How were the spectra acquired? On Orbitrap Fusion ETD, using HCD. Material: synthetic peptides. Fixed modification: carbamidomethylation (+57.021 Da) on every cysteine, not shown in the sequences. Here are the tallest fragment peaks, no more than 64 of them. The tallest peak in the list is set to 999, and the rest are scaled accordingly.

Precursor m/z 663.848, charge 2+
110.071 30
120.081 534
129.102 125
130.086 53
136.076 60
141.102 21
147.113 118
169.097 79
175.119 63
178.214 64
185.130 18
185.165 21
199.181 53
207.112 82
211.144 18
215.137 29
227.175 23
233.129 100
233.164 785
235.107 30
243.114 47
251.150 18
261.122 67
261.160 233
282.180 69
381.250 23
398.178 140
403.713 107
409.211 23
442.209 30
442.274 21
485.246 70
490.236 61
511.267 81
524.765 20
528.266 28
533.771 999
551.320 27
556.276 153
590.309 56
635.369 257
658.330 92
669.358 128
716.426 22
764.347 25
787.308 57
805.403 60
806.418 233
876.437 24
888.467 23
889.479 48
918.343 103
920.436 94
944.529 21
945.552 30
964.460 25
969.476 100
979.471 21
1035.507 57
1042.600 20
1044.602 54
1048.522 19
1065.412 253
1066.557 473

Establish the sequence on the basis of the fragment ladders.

The precursor ion (m/z 663.848, charge 2+) has a neutral mass of 1325.681 Da.

y-ion series, C-terminus onward, starting at 19.018 (water plus a proton):
y1 147.113: +128.095 = K
y3 409.211: +262.098 = a gap, perhaps D + F, or M + M
y4 556.276: +147.065 = F
y5 669.358: +113.082 = L/I
y6 806.418: +137.060 = H
y7 969.476: +163.058 = Y
Subtracting the last y ion from MH+: 357.21 = a gap, left open

Series: b; read from: N-terminus; start: a proton (1.007):
b2 261.160: +260.153 = a gap, perhaps F + L/I
b ion 658.330: +397.170 = a gap, left open

From b 261.160, y 969.476 and the neutral mass: 97.06 = P

Sequence with mass gaps: [gap 260.153]PYHLF[gap 262.098]K. Any L could be I.

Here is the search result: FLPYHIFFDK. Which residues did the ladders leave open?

- FL: calculated 260.152, observed 260.153
- FD: calculated 262.095, observed 262.098
Peptide mass: 1325.681 Da (calculated).

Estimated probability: 99%
Labelled peaks: 110.07 is H immonium | 120.08 is F immonium | 129.10 is y1-H2O | 130.09 is y1-NH3 | 136.08 is Y immonium | 147.11 is y1 | 211.14 is int(LP) | 233.13 is int(PY-CO) | 233.16 is a2 | 251.15 is int(HI) | 261.12 is int(PY) | 261.16 is b2 | 398.18 is int(PYH) | 403.71 is y6 2+ | 409.21 is y3 | 485.25 is y7 2+ | 511.27 is int(LPYH) | 524.77 is y8-H2O 2+ | 533.77 is y8 2+ | 556.28 is y4 | 590.31 is y9 2+ | 658.33 is b5 | 669.36 is y5 | 805.40 is int(PYHIFF) | 806.42 is y6 | 969.48 is y7 | 1048.52 is y8-H2O